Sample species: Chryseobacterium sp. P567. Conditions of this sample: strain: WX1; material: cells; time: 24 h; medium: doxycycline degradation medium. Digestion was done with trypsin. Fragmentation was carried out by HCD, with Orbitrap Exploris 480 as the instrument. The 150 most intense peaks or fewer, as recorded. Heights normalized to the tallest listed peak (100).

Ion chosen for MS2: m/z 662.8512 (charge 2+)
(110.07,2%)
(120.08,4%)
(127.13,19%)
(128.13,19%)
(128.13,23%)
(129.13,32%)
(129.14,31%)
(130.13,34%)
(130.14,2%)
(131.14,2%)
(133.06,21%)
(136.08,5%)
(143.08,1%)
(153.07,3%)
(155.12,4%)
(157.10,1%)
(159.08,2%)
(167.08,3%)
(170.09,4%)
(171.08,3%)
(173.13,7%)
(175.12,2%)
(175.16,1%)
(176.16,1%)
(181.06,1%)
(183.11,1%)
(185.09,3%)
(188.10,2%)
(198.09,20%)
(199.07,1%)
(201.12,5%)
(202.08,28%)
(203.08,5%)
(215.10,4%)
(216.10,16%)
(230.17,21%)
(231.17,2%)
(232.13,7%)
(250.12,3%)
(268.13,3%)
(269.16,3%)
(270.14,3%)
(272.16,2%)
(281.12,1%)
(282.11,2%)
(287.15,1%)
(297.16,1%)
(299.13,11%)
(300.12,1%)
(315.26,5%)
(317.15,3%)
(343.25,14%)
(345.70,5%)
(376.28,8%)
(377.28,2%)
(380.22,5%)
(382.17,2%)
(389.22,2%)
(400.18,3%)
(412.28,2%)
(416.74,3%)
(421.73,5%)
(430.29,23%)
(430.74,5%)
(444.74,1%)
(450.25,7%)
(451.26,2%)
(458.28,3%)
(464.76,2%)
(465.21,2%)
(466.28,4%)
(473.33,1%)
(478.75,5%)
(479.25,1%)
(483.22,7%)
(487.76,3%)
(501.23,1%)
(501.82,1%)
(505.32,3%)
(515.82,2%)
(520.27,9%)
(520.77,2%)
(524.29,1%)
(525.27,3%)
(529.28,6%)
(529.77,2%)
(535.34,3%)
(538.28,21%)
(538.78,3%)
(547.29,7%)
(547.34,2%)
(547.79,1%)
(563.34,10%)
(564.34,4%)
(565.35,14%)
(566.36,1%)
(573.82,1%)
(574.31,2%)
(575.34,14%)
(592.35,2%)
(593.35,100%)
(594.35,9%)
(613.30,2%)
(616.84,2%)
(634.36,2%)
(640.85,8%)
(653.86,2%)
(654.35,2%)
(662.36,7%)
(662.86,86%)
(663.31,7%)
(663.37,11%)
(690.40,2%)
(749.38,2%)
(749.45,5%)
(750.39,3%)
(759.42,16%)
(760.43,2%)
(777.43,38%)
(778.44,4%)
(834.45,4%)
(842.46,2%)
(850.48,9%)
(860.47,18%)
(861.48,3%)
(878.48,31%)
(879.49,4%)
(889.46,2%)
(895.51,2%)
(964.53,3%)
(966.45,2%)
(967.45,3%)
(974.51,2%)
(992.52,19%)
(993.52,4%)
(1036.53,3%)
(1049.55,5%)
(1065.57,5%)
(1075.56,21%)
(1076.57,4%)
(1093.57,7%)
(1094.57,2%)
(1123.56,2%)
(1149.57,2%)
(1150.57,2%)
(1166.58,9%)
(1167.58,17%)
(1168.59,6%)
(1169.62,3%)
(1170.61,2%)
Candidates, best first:
- [TMT6plex]-ISYPSTNTVN (secure)
Mods: a TMT 6/10/11-plex tag on the N-terminus
Calculated monoisotopic mass: 1323.6873 Da
Error: +0.4 ppm
Matched intensity: 60%
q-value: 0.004
Measured neutral mass: 1323.688 Da
Termini: one end was not made by the enzyme
Fragment annotation: 127.13 tag reporter, 128.13 tag reporter, 128.13 tag reporter, 129.13 tag reporter, 129.14 tag reporter, 130.13 tag reporter, 130.14 tag reporter, 131.14 tag reporter, 133.06 y1, 136.08 Imm-Y, 157.10 int PS-CO, 167.08 int PS-H2O, 173.13 int TV-CO, 183.11 int TV-H2O, 185.09 int PS, 188.10 int TN-CO, 198.09 int TN-H2O, 201.12 int TV, 215.10 y2-NH3, 216.10 int TN, 230.17 intact tag, 231.17 intact tag M+1, 232.13 y2, 299.13 int TNT-H2O, 315.26 a1, 317.15 int TNT, 343.25 b1, 400.18 int PSTN, 412.28 b2-H2O, 430.29 b2, 501.23 int PSTNT, 565.35 a3, 566.36 a3 M+1, 575.34 b3-H2O, 593.35 b3, 594.35 b3 M+1, 690.40 b4, 759.42 b5-H2O, 760.43 b5-H2O M+1, 777.43 b5, 778.44 b5 M+1, 850.48 a6, 860.47 b6-H2O, 861.48 b6-H2O M+1, 878.48 b6, 879.49 b6 M+1, 964.53 a7, 974.51 b7-H2O, 992.52 b7, 993.52 b7 M+1, 1065.57 a8, 1075.56 b8-H2O, 1076.57 b8-H2O M+1, 1093.57 b8, 1094.57 b8 M+1